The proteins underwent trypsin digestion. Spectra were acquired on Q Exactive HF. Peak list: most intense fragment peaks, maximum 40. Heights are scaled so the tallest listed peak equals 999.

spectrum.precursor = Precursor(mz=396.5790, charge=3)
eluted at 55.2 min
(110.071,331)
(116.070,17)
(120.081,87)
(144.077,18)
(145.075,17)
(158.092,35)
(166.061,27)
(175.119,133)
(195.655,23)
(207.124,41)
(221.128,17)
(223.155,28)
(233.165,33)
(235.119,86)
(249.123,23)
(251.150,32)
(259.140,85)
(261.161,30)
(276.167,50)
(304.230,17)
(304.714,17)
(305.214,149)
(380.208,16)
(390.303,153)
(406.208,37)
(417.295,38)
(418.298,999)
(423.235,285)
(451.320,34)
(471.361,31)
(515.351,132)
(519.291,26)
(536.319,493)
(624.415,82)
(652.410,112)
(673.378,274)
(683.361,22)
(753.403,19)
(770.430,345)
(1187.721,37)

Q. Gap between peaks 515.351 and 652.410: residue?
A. The spacing of 137.059 matches histidine (H), whose residue mass is 137.059.

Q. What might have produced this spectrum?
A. [TMTpro]-LPHLFTR
Estimated probability: 99%

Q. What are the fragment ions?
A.
418.298	b1
536.319	y4
770.430	y6
110.071	imm(H)
423.235	y3
673.378	y5
390.303	a1
305.214	intact tag
175.119	y1
515.351	b2
652.410	b3
120.081	imm(F)
235.119	internal PH
259.140	y2-NH3
624.415	a3
276.167	y2
207.124	internal PH-CO
1187.721	parent
406.208	y3-NH3
158.092	y1-NH3
233.165	internal LF-CO
251.150	internal HL
261.161	internal LF
223.155	internal HL-CO
519.291	y4-NH3
249.123	internal FT
753.403	y6-NH3
221.128	internal FT-CO

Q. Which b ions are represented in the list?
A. b1, b2 and b3.

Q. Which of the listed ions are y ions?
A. y1, y2, y3, y4, y5 and y6.

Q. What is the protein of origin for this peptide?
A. HECT domain E3 ubiquitin protein ligase 4 (Hectd4, A0A8I5ZZM0), residues 2971 to 2977; it is shared, with other genes numbering 1.